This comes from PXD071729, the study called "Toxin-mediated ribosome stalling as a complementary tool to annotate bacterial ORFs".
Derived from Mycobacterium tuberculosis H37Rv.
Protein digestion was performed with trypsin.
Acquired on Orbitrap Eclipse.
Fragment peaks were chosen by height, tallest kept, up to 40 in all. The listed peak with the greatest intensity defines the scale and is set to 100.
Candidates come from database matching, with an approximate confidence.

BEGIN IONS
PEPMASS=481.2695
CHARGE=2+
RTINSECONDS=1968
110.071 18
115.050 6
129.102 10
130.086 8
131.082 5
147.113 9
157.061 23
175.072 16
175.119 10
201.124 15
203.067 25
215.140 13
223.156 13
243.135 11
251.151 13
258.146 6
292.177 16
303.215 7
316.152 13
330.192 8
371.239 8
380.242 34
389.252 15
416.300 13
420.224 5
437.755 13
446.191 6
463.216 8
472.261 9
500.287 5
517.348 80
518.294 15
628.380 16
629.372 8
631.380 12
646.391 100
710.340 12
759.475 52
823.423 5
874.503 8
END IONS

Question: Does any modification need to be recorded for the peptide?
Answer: No.

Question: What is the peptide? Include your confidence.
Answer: SDLETLRK, secure

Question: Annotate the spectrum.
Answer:
147.113 y1
303.215 y2
416.300 y3
517.348 y4
646.391 y5
759.475 y6
380.242 y6(2+)
874.503 y7
437.755 y7(2+)
203.067 b2
316.152 b3
129.102 y1-H2O
130.086 y1-NH3
628.380 y5-H2O
371.239 y6-H2O(2+)
175.072 a2
472.261 p-H2O(2+)
215.140 internal TL
243.135 internal LE
500.287 internal ETLR